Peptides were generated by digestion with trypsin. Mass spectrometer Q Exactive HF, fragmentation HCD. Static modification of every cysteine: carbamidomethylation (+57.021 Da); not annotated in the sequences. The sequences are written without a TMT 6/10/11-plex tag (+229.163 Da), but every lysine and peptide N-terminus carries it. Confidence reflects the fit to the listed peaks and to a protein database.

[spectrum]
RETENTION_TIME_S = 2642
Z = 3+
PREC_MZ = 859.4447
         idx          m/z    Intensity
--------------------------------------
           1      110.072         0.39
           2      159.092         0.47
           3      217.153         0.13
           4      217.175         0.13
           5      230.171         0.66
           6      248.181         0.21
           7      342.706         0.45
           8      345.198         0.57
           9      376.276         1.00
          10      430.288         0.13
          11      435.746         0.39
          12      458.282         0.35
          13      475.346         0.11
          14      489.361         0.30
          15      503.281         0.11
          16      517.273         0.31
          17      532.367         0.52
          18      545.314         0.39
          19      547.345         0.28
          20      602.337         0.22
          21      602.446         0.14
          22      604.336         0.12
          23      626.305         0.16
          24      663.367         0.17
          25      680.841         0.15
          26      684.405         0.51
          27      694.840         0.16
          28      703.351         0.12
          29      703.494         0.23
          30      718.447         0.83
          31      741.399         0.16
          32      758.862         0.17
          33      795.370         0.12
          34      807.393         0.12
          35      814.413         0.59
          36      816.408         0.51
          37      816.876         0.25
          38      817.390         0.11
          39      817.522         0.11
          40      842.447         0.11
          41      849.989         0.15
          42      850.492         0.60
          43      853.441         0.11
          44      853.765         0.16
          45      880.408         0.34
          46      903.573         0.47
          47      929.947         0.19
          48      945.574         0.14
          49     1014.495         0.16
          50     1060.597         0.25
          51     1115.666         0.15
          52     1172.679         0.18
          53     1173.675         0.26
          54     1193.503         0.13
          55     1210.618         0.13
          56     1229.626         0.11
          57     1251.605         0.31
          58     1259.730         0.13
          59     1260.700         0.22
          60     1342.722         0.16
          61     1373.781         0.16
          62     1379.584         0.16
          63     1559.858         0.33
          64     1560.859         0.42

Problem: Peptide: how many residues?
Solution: Peptide length = 17 residues.

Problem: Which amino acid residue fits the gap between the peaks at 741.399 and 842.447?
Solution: With a residue mass of 101.048, threonine (T) matches the gap of 101.048.

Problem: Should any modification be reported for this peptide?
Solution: The answer is no.

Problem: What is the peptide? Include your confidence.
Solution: TCIHTFFDHQDQVWGVK
Conf.: high

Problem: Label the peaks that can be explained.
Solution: [(110.07, "imm(H)"), (159.09, "imm(W)"), (230.17, "tag ion"), (376.28, "y1"), (475.35, "y2"), (532.37, "y3"), (604.34, "b3"), (626.31, "b8 2+"), (663.37, "y9 2+"), (694.84, "b9 2+"), (718.45, "y4"), (741.40, "b4"), (758.86, "b10 2+"), (817.52, "y5"), (842.45, "b5"), (853.44, "precursor-H2O 3+"), (853.77, "precursor-NH3 3+"), (880.41, "b12 2+"), (929.95, "b13 2+"), (945.57, "y6"), (1060.60, "y7"), (1251.61, "b8")]
Probable co-eluting peptide: DLSGPDAETLLK (2+), giving b2 458.28, y2 489.36, b3 545.31, b4 602.34, y3 602.45, y4 703.49, b6 814.41, y6 903.57, b8 1014.50, y9 1172.68